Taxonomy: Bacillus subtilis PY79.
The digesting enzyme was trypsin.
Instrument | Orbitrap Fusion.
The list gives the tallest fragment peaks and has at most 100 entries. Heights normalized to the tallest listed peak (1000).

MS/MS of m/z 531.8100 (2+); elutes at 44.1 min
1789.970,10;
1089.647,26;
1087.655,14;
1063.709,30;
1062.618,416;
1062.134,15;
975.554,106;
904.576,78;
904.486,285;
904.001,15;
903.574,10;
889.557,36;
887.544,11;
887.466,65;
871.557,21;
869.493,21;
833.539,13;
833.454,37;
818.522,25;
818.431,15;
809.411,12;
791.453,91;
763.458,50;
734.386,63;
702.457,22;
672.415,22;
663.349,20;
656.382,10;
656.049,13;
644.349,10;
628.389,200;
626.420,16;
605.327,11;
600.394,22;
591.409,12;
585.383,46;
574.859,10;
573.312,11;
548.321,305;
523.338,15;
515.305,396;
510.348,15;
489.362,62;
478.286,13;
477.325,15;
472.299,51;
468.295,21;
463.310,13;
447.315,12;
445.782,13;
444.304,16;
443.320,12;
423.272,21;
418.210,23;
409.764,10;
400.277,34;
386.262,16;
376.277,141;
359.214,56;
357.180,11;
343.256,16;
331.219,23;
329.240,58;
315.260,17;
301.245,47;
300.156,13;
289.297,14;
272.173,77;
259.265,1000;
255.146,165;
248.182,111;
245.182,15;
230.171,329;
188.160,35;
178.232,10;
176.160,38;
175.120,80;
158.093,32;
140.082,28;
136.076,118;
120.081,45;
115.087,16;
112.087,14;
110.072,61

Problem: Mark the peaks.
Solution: {"y1": 175.120, "y2": 272.173, "y4": 548.321, "y5": 663.349, "y6": 734.386, "b1": 329.240, "b2": 400.277, "b3": 515.305, "b4": 628.389, "b5": 791.453, "y1-NH3": 158.093, "y2-NH3": 255.146, "y3-NH3": 418.210, "a1": 301.245, "a4": 600.394, "a5": 763.458, "p": 1062.618, "int ADL": 300.156, "Imm-R-NH3": 112.087, "Imm-Y": 136.076, "whole tag": 230.171}

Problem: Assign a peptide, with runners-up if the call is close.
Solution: [TMT6plex]-VADLYPR
ID confidence: 0.99
Other possibilities: none found

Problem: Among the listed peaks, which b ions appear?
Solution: b1, b2, b3, b4 and b5.